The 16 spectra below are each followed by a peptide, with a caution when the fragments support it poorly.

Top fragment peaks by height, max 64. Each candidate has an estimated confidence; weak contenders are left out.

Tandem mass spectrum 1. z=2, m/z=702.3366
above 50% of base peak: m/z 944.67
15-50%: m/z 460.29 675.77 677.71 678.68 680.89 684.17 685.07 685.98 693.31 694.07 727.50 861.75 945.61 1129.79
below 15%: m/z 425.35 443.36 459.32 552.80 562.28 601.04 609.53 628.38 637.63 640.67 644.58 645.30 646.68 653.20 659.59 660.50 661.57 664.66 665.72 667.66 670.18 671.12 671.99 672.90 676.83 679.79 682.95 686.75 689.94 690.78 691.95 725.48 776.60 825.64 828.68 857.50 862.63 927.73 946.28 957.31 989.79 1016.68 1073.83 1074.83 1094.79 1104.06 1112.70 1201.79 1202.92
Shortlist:
  SNEEPAVEINSSK [0.90]
Modified residues: none | Formula: C57H94N16O25 | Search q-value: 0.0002 | Neutral mass: 1402.659 Da
Peak identities: 776.60 = y7, 944.67 = y9, 1073.83 = y10, 460.29 = b4, 628.38 = b6, 727.50 = b7, 443.36 = b4-17, 693.31 = precursor-18(2+), 945.61 = y9 M+1, 1074.83 = y10 M+1

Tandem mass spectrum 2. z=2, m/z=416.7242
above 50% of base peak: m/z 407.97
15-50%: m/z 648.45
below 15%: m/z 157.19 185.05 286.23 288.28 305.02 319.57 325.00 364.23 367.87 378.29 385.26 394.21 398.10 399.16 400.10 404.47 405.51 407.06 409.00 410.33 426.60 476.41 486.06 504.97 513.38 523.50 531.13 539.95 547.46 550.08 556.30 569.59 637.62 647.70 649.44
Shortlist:
  ALTAAEEK [0.85]
Modified residues: none | Formula: C35H61N9O14 | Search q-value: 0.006 | Neutral mass: 831.434 Da
Peak identities: 405.51 = y3, 476.41 = y4, 547.46 = y5, 648.45 = y6, 286.23 = b3, 410.33 = b5-18, 407.97 = precursor-18(2+), 649.44 = y6 M+1

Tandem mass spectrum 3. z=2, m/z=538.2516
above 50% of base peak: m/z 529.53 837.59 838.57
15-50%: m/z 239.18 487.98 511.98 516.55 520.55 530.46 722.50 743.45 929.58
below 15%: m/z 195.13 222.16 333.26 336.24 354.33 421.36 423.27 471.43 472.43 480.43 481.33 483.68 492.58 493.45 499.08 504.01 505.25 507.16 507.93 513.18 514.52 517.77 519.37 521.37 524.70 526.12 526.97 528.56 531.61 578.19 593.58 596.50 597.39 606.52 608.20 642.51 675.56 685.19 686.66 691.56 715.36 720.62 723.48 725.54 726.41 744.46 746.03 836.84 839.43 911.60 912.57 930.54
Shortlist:
  THDNQFWK [0.99]
Modified residues: none | Formula: C49H66N14O14 | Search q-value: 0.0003 | Neutral mass: 1074.489 Da
Peak identities: 333.26 = y2, 480.43 = y3, 722.50 = y5, 837.59 = y6, 487.98 = y7(2+), 239.18 = b2, 354.33 = b3, 596.50 = b5, 743.45 = b6, 929.58 = b7, 336.24 = b3-18, 725.54 = b6-18, 726.41 = b6-17, 911.60 = b7-18, 912.57 = b7-17, 529.53 = precursor-18(2+), 597.39 = b5 M+1, 723.48 = y5 M+1, 744.46 = b6 M+1, 838.57 = y6 M+1, 930.54 = b7 M+1

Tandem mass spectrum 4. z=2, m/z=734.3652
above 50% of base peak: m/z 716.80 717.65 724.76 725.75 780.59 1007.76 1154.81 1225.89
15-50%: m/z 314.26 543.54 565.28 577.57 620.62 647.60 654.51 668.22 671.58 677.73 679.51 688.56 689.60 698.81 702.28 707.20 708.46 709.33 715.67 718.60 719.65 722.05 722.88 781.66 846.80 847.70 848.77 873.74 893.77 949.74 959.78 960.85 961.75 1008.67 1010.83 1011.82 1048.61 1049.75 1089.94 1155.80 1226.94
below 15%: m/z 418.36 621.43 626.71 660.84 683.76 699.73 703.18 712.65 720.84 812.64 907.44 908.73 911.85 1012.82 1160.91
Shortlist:
  NQAFNITNGDVFK [0.99]
Modified residues: none | Formula: C65H98N18O21 | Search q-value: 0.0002 | Neutral mass: 1466.716 Da
Peak identities: 679.51 = y6, 780.59 = y7, 893.77 = y8, 1007.76 = y9, 1154.81 = y10, 1225.89 = y11, 677.73 = y12(2+), 314.26 = b3, 688.56 = b6, 671.58 = b6-17, 725.75 = precursor-18(2+), 689.60 = b6 M+1, 781.66 = y7 M+1, 1008.67 = y9 M+1, 1155.80 = y10 M+1, 1226.94 = y11 M+1

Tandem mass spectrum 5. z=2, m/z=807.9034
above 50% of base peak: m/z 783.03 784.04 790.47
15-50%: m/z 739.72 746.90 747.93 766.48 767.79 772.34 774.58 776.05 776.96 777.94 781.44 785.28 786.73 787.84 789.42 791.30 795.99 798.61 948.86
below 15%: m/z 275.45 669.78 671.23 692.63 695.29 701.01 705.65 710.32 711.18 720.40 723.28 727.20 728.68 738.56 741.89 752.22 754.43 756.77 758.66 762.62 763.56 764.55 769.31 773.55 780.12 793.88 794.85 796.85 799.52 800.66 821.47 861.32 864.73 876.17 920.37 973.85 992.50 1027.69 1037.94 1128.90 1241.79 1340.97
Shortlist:
  HHVLTYSPSEAVM(ox)K [0.90]
Modified residues: oxidation on M13 | Formula: C71H111N19O22S | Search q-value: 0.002 | Neutral mass: 1613.792 Da
Peak identities: 1027.69 = y9, 1241.79 = y11, 671.23 = y12(2+), 739.72 = y13(2+), 723.28 = a6, 798.61 = precursor-18(2+)

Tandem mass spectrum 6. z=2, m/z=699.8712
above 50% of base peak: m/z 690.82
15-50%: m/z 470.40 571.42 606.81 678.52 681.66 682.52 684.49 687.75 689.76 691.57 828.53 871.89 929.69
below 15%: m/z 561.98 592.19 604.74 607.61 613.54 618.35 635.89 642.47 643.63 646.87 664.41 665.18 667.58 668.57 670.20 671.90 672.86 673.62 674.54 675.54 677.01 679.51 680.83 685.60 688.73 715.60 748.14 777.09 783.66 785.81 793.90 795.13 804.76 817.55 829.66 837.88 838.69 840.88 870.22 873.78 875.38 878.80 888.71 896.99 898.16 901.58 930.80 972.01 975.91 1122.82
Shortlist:
  GMAGGELVITPPEK [0.90]
Modified residues: none | Formula: C61H103N15O20S | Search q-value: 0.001 | Neutral mass: 1397.728 Da
Peak identities: 470.40 = y4, 571.42 = y5, 684.49 = y6, 783.66 = y7, 828.53 = b9, 929.69 = b10, 901.58 = a10, 690.82 = precursor-18(2+), 685.60 = y6 M+1, 829.66 = b9 M+1, 930.80 = b10 M+1

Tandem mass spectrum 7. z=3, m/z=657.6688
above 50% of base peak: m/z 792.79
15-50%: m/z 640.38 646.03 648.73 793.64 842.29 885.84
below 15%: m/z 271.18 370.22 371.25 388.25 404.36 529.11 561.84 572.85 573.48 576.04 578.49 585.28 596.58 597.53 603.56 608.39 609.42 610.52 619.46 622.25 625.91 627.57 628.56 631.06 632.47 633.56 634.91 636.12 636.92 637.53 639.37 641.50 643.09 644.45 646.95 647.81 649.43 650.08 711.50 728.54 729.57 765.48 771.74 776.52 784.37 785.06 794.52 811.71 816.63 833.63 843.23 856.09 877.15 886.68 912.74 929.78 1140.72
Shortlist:
  NSSVPVKEEGQGQNLAASR [0.90]
Modified residues: none | Formula: C80H135N27O31 | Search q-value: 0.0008 | Neutral mass: 1969.985 Da
Peak identities: 404.36 = y4, 792.79 = y15(2+), 842.29 = y16(2+), 885.84 = y17(2+), 388.25 = b4, 370.22 = b4-18

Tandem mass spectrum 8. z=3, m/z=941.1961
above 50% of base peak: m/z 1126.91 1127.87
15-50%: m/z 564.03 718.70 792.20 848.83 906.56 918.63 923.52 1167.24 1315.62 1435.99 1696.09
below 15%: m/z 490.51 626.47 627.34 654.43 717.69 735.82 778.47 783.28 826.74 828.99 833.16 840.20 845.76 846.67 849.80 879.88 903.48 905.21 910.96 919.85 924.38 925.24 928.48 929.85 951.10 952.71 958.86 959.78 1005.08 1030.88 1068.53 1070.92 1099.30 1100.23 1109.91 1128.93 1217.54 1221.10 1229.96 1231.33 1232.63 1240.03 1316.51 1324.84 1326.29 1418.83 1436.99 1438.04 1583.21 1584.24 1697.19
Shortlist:
  LSAASPVPEVLLEEFIPALQNLTTLR [0.90]
Modified residues: none | Formula: C129H213N31O39 | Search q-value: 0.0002 | Neutral mass: 2820.566 Da
Peak identities: 490.51 = y4, 717.69 = y6, 845.76 = y7, 958.86 = y8, 1126.91 = y10, 564.03 = y10(2+), 1240.03 = y11, 879.88 = y15(2+), 626.47 = b7, 1435.99 = b14, 718.70 = b14(2+), 1583.21 = b15, 792.20 = b15(2+), 1696.09 = b16, 848.83 = b16(2+), 1217.54 = b23(2+), 1109.91 = y10-17, 783.28 = b15-18(2+), 1315.62 = b25-18(2+), 627.34 = b7 M+1, 846.67 = y7 M+1, 959.78 = y8 M+1, 1127.87 = y10 M+1, 1436.99 = b14 M+1, 1697.19 = b16 M+1

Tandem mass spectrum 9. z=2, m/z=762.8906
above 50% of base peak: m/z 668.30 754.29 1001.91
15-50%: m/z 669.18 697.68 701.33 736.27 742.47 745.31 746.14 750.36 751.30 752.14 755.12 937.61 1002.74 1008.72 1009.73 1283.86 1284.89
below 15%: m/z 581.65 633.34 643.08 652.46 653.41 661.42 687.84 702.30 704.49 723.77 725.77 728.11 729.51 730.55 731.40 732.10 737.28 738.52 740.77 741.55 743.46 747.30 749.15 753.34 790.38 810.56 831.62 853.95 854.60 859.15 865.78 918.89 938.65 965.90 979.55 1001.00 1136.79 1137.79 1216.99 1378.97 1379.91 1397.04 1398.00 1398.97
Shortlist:
  KIFQAFETSYYK [0.90]
Modified residues: none | Formula: C74H105N15O20 | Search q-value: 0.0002 | Neutral mass: 1523.767 Da
Peak identities: 661.42 = y5, 790.38 = y6, 937.61 = y7, 1008.72 = y8, 1136.79 = y9, 1283.86 = y10, 1397.04 = y11, 965.90 = b8, 1378.97 = b11, 754.29 = precursor-18(2+), 938.65 = y7 M+1, 1009.73 = y8 M+1

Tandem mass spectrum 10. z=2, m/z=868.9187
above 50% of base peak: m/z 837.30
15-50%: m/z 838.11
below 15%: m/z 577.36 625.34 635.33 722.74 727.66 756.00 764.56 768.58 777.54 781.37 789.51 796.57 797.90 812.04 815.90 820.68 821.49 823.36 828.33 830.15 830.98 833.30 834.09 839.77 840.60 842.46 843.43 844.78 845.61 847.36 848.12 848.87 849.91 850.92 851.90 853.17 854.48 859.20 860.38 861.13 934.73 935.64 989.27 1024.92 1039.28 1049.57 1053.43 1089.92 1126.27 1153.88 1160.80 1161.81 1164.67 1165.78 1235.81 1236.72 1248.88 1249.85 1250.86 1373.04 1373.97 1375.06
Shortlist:
  LAVGGADEYRQPDAM(ox)K [0.90]
Modified residues: oxidation on M15 | Formula: C73H117N21O26S | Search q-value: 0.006 | Neutral mass: 1735.823 Da
Peak identities: none

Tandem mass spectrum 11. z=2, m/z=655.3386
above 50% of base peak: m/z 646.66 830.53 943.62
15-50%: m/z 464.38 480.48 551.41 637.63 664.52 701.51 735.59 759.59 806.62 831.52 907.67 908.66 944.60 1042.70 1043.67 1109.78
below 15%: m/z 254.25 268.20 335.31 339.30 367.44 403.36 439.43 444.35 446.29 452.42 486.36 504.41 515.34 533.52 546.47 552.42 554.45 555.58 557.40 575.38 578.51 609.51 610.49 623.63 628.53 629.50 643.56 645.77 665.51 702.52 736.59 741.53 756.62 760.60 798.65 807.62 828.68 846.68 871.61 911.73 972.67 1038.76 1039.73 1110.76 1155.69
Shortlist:
  LSAMTAALSETSK [0.99]
Modified residues: none | Formula: C54H96N14O21S | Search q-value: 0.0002 | Neutral mass: 1308.663 Da
Peak identities: 335.31 = y3, 464.38 = y4, 551.41 = y5, 664.52 = y6, 735.59 = y7, 806.62 = y8, 907.67 = y9, 1038.76 = y10, 1109.78 = y11, 403.36 = b4, 504.41 = b5, 575.38 = b6, 759.59 = b8, 846.68 = b9, 533.52 = y5-18, 546.47 = y11-18(2+), 254.25 = b3-18, 486.36 = b5-18, 557.40 = b6-18, 628.53 = b7-18, 741.53 = b8-18, 828.68 = b9-18, 646.66 = precursor-18(2+), 552.42 = y5 M+1, 665.51 = y6 M+1, 736.59 = y7 M+1, 760.60 = b8 M+1, 807.62 = y8 M+1, 908.66 = y9 M+1, 1039.73 = y10 M+1, 1110.76 = y11 M+1

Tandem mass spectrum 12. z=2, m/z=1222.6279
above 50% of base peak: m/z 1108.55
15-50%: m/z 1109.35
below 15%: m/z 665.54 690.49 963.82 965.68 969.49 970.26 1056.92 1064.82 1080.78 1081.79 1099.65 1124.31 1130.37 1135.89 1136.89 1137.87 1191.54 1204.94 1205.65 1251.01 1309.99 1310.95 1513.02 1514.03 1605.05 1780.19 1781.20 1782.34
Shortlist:
  TQPPQLPAVFDDPSFSTVTIQR [0.60]
Neutral mass: 2443.241 Da
Peak identities: 1135.89 = y10, 1251.01 = y11, 1513.02 = y13, 1780.19 = y16, 1108.55 = y20(2+), 1309.99 = b12, 1136.89 = y10 M+1, 1310.95 = b12 M+1, 1514.03 = y13 M+1, 1781.20 = y16 M+1

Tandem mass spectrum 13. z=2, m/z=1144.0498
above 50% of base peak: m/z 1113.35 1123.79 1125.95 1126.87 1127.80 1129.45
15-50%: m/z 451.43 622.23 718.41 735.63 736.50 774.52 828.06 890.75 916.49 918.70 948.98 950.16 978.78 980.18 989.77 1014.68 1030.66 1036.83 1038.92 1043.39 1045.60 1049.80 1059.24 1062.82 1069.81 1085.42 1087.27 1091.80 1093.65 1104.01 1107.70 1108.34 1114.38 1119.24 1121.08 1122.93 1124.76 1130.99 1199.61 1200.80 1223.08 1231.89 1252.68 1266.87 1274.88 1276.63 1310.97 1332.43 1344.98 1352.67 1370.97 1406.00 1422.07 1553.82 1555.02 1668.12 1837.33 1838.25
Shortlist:
  SYIVSALDESVQEMNAVFER [0.90]
Modified residues: none | Formula: C99H155N25O35S | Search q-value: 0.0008 | Neutral mass: 2286.085 Da
Peak identities: 451.43 = y3, 735.63 = y6, 1123.79 = y9, 1553.82 = y13, 978.78 = b9, 1422.07 = b13, 1837.33 = b17, 1274.88 = b12-18, 1124.76 = y9 M+1, 1555.02 = y13 M+1, 1838.25 = b17 M+1

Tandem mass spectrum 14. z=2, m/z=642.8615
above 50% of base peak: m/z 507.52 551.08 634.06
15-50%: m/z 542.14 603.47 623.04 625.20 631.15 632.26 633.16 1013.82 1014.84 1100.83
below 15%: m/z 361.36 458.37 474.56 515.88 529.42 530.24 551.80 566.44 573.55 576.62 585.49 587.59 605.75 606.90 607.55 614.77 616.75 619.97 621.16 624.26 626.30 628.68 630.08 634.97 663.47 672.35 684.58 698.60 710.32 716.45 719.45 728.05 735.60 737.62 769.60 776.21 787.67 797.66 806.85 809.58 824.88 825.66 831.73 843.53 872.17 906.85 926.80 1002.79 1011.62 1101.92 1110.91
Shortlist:
  ALSPESIELAVR [0.99]
Modified residues: none | Formula: C56H97N15O19 | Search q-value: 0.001 | Neutral mass: 1283.708 Da
Peak identities: 458.37 = y4, 587.59 = y5, 787.67 = y7, 1013.82 = y9, 507.52 = y9(2+), 1100.83 = y10, 551.08 = y10(2+), 607.55 = y11(2+), 585.49 = b6, 698.60 = b7, 1011.62 = b10, 1110.91 = b11, 769.60 = y7-18, 542.14 = y10-18(2+), 809.58 = b8-18, 634.06 = precursor-18(2+), 1014.84 = y9 M+1, 1101.92 = y10 M+1

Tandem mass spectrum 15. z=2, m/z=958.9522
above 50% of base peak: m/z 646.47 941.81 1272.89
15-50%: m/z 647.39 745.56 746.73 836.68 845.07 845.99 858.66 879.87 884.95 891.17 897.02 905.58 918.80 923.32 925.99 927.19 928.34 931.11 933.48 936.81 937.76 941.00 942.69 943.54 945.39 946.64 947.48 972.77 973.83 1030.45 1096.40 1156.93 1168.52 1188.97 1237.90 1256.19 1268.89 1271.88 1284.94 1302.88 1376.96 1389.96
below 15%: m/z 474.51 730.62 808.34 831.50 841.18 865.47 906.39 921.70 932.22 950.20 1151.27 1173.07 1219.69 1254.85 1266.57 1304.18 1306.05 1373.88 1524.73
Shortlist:
  DIGNQSNTDNLVGDGEIR [0.99]
Modified residues: none | Formula: C76H125N25O33 | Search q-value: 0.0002 | Neutral mass: 1915.890 Da
Peak identities: 474.51 = y4, 646.47 = y6, 745.56 = y7, 858.66 = y8, 972.77 = y9, 1188.97 = y11, 1302.88 = y12, 1389.96 = y13, 845.07 = y16(2+), 945.39 = b9, 1271.88 = b12, 950.20 = precursor-18(2+), 647.39 = y6 M+1, 746.73 = y7 M+1

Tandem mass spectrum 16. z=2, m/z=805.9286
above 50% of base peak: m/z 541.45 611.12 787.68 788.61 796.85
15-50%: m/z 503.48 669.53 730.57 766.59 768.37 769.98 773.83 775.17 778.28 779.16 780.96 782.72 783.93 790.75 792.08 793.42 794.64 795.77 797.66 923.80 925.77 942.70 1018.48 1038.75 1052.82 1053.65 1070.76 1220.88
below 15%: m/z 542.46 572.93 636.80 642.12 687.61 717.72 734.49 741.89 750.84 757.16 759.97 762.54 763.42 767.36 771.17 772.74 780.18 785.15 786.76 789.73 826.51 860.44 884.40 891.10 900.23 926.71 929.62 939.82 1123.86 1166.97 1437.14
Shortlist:
  VSEEQLQQQPGIVR [0.99]
Modified residues: none | Formula: C68H115N21O24 | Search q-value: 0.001 | Neutral mass: 1609.843 Da
Peak identities: 541.45 = y5, 925.77 = y8, 1038.75 = y9, 1166.97 = y10, 942.70 = b8, 1070.76 = b9, 669.53 = y6 or b6-17, 796.85 = precursor-18(2+), 542.46 = y5 M+1, 926.71 = y8 M+1

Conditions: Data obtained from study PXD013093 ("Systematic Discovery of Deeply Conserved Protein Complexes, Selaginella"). The material is from Selaginella moellendorffii. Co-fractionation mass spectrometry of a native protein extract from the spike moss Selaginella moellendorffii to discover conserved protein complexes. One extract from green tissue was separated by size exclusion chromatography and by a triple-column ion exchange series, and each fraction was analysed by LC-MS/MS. Protease used: trypsin. These spectra were measured on Orbitrap Fusion Lumos. Expect fragment mass errors of up to 0.5 m/z.